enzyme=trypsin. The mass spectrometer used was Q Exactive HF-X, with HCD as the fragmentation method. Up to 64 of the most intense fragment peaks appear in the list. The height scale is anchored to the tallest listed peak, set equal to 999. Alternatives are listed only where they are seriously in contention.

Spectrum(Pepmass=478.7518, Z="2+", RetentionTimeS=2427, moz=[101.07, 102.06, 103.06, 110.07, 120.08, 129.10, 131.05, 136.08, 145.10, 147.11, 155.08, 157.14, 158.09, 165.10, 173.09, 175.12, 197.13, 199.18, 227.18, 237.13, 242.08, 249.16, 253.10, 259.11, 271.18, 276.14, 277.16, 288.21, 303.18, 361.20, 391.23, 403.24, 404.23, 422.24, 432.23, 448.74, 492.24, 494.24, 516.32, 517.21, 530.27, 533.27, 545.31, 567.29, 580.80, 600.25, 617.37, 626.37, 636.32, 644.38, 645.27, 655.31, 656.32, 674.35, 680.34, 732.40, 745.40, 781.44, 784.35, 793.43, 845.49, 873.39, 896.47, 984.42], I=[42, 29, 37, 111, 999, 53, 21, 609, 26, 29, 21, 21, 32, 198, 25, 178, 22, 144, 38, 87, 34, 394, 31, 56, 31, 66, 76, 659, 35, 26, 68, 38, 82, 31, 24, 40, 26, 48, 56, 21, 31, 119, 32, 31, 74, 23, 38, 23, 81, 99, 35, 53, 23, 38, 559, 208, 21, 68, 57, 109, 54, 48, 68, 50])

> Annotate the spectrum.
mz,ion
175.12,y1 +R
404.23,y3 +QT
533.27,y4 +E
680.34,y5 +F
793.43,y6 +L
277.16,b2 +YL
158.09,y1-NH3
249.16,a2
101.07,imm(Q)
102.06,imm(E)
120.08,imm(F)
136.08,imm(Y)

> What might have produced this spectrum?
  YLFEQTR | 98%

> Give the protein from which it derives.
Ribonuclease J (KII88_04540, A0AB35FZ34, Leuconostoc gelidum), residues 538 to 544 (not unique: other genes encoding it, 3).

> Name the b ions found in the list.
b2.

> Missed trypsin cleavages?
The peptide contains none.

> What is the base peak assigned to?
Identity of m/z 120.08: imm(F) - the immonium ion of phenylalanine.